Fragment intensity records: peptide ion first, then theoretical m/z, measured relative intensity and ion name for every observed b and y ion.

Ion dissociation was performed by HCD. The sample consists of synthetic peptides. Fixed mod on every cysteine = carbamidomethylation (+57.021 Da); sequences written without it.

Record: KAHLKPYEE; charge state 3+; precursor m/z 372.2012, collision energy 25
148.06 ... 100 [y1]
169.10 ... 3 [b3++]
200.14 ... 6 [b2]
337.20 ... 28 [b3]
419.75 ... 15 [b7++]
450.28 ... 20 [b4]
458.23 ... 3 [y7++]
484.27 ... 20 [b8++]
537.22 ... 7 [y4]
578.38 ... 8 [b5]
665.31 ... 7 [y5]
778.40 ... 5 [y6]

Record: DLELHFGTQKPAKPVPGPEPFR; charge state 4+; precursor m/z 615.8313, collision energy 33
175.12 ... 17 [y1]
210.12 ... 3 [y3++]
229.12 ... 39 [b2]
323.17 ... 30 [y5++]
358.16 ... 26 [b3]
400.21 ... 100 [y7++]
419.24 ... 35 [y3]
431.24 ... 7 [y12+++]
471.24 ... 4 [b4]
498.27 ... 4 [y9++]
516.63 ... 3 [y14+++]
548.28 ... 9 [y4]
562.32 ... 10 [y10++]
585.30 ... 3 [b10++]
597.84 ... 4 [y11++]
606.00 ... 3 [b17+++]
608.30 ... 13 [b5]
618.34 ... 6 [y17+++]
638.35 ... 9 [b18+++]
645.34 ... 29 [y5]
646.36 ... 38 [y12++]
664.03 ... 21 [y18+++]
669.35 ... 7 [b12++]
681.36 ... 6 [b19+++]
701.72 ... 8 [y19+++]
702.36 ... 42 [y6]
733.39 ... 12 [b13++]
744.74 ... 11 [y20+++]
755.37 ... 7 [b6]
774.44 ... 4 [y14++]
799.41 ... 72 [y7]
831.45 ... 18 [b15++]
853.47 ... 7 [y16++]
898.48 ... 5 [y8]
913.44 ... 4 [b8]
927.01 ... 7 [y17++]
995.53 ... 26 [y9]
995.54 ... 26 [y18++]
1041.50 ... 7 [b9]

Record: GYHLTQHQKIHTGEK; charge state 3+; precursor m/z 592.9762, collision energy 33
147.11 ... 61 [y1]
167.09 ... 18 [y3++]
333.18 ... 21 [y3]
358.15 ... 91 [b3]
419.20 ... 17 [b7++]
434.22 ... 38 [y4]
471.24 ... 28 [b4]
539.29 ... 25 [y9++]
571.28 ... 56 [y5]
572.28 ... 19 [b5]
653.85 ... 66 [y11++]
684.37 ... 46 [y6]
700.34 ... 19 [b6]
710.39 ... 100 [y12++]
778.92 ... 58 [y13++]
812.46 ... 45 [y7]
815.91 ... 26 [b14++]
837.40 ... 13 [b7]
940.52 ... 19 [y8]
1306.69 ... 13 [y11]

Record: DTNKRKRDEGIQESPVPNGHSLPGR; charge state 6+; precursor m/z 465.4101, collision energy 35
165.10 ... 2 [y3++]
175.12 ... 100 [y1]
217.08 ... 13 [b2]
232.14 ... 5 [y2]
312.17 ... 14 [y9+++]
329.19 ... 30 [y3]
333.69 ... 11 [y6++]
345.19 ... 1 [y10+++]
362.20 ... 6 [y7++]
400.87 ... 5 [b10+++]
406.55 ... 1 [y12+++]
419.22 ... 14 [y8++]
438.57 ... 16 [b11+++]
442.28 ... 10 [y4]
467.75 ... 51 [y9++]
481.26 ... 20 [b12+++]
507.78 ... 10 [b8++]
517.28 ... 3 [y10++]
524.27 ... 6 [b13+++]
529.31 ... 28 [y5]
565.81 ... 2 [y11++]
572.30 ... 3 [b9++]
600.81 ... 15 [b10++]
609.32 ... 3 [y12++]
657.35 ... 23 [b11++]
666.37 ... 10 [y6]
721.38 ... 15 [b12++]
723.39 ... 9 [y7]
785.90 ... 8 [b13++]
820.42 ... 3 [b22+++]
837.43 ... 5 [y8]
934.49 ... 4 [y9]